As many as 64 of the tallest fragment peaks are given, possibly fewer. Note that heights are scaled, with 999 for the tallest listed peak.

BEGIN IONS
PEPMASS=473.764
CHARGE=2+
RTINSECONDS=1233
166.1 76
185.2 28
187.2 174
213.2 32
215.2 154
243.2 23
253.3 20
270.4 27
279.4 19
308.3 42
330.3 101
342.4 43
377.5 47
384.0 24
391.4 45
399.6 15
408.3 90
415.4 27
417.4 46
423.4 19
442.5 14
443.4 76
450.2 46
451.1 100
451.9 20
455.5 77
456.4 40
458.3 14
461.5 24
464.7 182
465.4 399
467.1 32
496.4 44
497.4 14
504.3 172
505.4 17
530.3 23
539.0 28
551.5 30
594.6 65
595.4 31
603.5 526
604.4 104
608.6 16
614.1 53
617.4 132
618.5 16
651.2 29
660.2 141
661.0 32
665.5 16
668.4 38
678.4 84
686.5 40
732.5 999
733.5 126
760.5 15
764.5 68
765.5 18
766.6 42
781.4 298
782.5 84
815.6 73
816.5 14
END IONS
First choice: TLDLSREL
How sure: 0.99
Mods: none; Intensity explained: 46%; Protein match: Galectin-3-binding protein (LGALS3BP, Q08380); Species: Homo sapiens; Measured neutral mass: 945.513 Da; Cleavage: one end was not made by the enzyme; Stretches of unproven order: T1-L2
Explained peaks: 187.2 -> a2 | 215.2 -> b2 | 243.2 -> y2-H2O | 330.3 -> b3 | 408.3 -> b7^2 | 417.4 -> y3 | 443.4 -> b4 | 464.7 -> precursor-H2O^2 | 504.3 -> y4 | 505.4 -> y4 13C | 530.3 -> b5 | 617.4 -> y5 | 618.5 -> y5 13C | 668.4 -> b6-H2O | 686.5 -> b6 | 732.5 -> y6 | 733.5 -> y6 13C | 815.6 -> b7 | 816.5 -> b7 13C

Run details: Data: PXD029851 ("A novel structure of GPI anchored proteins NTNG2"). organism=Homo sapiens. The study examines which ethanolamine-phosphate on the GPI glycan (on the second or third mannose) bridges the GPI-anchored protein NTNG2. HA-tagged NTNG2 expressed in Expi293F cells was released by PI-PLC, purified, and its C-terminal GPI-linked peptide was characterised by LC-MS/MS. A single run is deposited. Sample details: strain: Expi293F; material: purified protein from PI-PLC-released cell supernatant; genotype: transient expression of HA-NTNG2; extract: HA affinity purification, in-gel chymotrypsin digest. The enzyme used for digestion was chymotrypsin. The measurements were made on LTQ Orbitrap Velos. Fragments were measured at unit resolution, so match them within 0.5 m/z.